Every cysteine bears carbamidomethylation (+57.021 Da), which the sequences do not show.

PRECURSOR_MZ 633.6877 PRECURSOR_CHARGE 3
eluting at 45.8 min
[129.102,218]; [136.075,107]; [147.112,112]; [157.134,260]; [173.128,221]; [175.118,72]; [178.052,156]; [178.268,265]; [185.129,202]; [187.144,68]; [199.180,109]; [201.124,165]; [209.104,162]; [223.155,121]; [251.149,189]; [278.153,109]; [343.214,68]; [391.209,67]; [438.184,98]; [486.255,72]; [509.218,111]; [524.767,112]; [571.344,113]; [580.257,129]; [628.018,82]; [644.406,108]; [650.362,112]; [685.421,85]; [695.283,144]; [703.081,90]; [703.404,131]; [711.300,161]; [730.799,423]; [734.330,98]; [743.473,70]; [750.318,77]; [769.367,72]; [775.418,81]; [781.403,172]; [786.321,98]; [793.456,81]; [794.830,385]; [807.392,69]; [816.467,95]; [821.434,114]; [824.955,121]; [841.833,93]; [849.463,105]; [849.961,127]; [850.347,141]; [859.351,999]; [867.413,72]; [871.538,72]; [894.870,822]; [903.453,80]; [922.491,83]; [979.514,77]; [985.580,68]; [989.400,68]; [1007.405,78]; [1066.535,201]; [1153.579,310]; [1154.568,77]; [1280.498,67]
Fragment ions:
y1 175.12
a2 223.16
b2 251.15
precursor-NH3 3+ 628.02
y6 644.41
y7 743.47
y14 2+ 775.42
y15 2+ 824.96
y8 871.54
y9 985.58
Candidate sequences:
  HLVVVDNHNQVVGLVTR | high, 90%
Molecular formula: C83H139N27O24 | Monoisotopic mass: 1898.0486 Da | Precursor mass error: -3.9 ppm | Share of listed intensity explained: 10% | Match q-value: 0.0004 | Organism: Mus musculus | Precursor neutral mass: 1898.041 Da | Residues whose order the peaks leave open: H1-L2, V4-H8, V12-T16

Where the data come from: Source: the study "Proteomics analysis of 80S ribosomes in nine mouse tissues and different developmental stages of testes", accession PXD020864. The analysed material came from Mus musculus. Experimental condition: material: kidney; time: adult; extract: 80S ribosome (monosome) proteins. The digesting enzyme was trypsin. Spectra were acquired by HCD fragmentation; the instrument was Orbitrap Fusion Lumos.